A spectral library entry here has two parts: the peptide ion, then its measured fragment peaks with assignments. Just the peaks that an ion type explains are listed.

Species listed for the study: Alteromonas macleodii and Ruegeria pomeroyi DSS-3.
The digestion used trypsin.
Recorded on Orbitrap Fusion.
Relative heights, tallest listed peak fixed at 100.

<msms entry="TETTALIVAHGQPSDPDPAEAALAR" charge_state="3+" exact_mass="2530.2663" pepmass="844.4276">
<MZ>169.097 175.119 185.092 203.102 209.103 213.087 231.097 282.110 300.118 314.134 323.144 332.144 394.180 397.171 399.726 415.182 430.277 486.219 501.314 505.767 512.197 599.296 630.356 655.324 655.821 701.394 798.446 816.388 901.449 913.468 957.976 1010.526 1014.531 1050.046 1125.545 1151.100 1151.597 1222.647 1309.636 1494.719 1521.749 1631.776</MZ>
<y>5 14 20 48 6 13 47 5 15 11 7 8 7 6 22 8 5 9 14 7 6 8 10 7 8 8 100 10 6 7 8 63 8 6 6 8 16 14 34 14 6 5</y>
<annotation>"internal PA" "y1" "internal PS" "a2" "internal AH" "b2-H2O" "b2" "internal PSD-H2O" "internal PSD" "b3-H2O" "internal HGQ" "b3" "internal AHGQ" "internal PSDP" "y8++" "b4-H2O" "y4" "b5-H2O" "y5" "y10++" "internal PSDPD" "b6-H2O" "y6" "y13++" "y13++ isotope" "y7" "y8" "y16++" "y18++" "y9" "y19++" "y10" "y20++" "y21++" "y11" "y23++" "y23++ isotope" "b12" "y13" "y15" "b15" "y16"</annotation>
</msms>
Certainty: 99%

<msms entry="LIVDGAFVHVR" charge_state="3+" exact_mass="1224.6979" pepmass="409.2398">
<MZ>158.093 173.055 175.119 185.164 187.108 199.180 206.126 209.140 213.160 215.102 227.175 237.134 244.092 255.661 257.161 272.123 274.187 276.135 329.194 364.714 384.202 391.161 393.225 394.221 411.245 450.737 493.290 510.314 517.290 657.382 728.421 768.417 785.440 900.466</MZ>
<y>5 17 47 21 17 100 10 5 7 19 21 10 19 6 5 26 21 2 10 7 5 6 12 13 50 11 4 43 11 51 11 2 54 50</y>
<annotation>"y1-NH3" "internal DG" "y1" "internal IV-CO" "internal VD-CO" "a2" "y3++" "internal VH-CO" "internal IV" "internal VD" "b2" "internal VH" "internal DGA" "y4++" "y2-NH3" "internal VDG" "y2" "internal GAF" "y5++" "y6++" "internal FVH" "internal DGAF" "y7++" "y3-NH3" "y3" "y8++" "y4-NH3" "y4" "b10-H2O++" "y5" "y6" "y7-NH3" "y7" "y8"</annotation>
</msms>
Certainty: 99%